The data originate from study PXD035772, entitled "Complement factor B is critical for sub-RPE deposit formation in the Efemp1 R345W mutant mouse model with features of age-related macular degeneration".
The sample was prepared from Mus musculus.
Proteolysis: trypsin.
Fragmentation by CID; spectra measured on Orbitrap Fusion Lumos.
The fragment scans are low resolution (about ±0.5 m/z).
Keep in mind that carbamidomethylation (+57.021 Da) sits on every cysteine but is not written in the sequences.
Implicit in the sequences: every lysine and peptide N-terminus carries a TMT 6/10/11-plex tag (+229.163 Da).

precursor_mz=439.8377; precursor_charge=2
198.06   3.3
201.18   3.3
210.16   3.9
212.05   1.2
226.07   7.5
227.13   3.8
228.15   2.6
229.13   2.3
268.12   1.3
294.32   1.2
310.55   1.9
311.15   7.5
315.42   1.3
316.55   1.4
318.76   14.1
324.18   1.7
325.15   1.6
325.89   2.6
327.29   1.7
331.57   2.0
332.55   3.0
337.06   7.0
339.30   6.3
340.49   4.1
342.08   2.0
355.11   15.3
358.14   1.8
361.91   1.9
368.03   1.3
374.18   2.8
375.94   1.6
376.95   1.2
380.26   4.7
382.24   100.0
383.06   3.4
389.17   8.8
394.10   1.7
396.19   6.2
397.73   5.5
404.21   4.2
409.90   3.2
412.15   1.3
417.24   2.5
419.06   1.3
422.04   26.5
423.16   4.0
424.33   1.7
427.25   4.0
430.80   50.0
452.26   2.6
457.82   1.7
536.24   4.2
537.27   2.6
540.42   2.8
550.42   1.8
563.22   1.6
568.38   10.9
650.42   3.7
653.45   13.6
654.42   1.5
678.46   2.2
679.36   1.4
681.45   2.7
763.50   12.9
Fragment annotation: nothing assigned
Ranked matches: unknown
Neutral mass: 877.661 Da